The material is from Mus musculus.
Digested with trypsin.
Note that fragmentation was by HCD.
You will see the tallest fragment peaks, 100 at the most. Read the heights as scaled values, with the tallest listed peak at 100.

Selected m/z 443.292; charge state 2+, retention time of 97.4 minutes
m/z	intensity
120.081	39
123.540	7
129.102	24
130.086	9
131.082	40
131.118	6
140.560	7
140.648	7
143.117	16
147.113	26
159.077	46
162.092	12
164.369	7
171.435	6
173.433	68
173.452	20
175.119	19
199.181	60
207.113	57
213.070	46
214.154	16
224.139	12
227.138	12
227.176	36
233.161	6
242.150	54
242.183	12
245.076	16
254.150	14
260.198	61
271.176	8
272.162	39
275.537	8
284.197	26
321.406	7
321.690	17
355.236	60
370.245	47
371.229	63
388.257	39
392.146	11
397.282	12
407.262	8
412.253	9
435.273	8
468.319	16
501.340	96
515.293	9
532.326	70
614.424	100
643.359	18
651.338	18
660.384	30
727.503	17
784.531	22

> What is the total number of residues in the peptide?
8 residues.

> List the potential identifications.
* TGLLIQLK, near certain, 99%

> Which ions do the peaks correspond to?
147.113: y1
260.198: y2
388.257: y3
501.340: y4
614.424: y5
727.503: y6
784.531: y7
159.077: b2
272.162: b3
129.102: y1-H2O
130.086: y1-NH3
370.245: y3-H2O
371.229: y3-NH3
254.150: b3-H2O
131.082: a2
284.197: int. GLL
355.236: int. LIQ
397.282: int. GLLI
468.319: int. LLIQ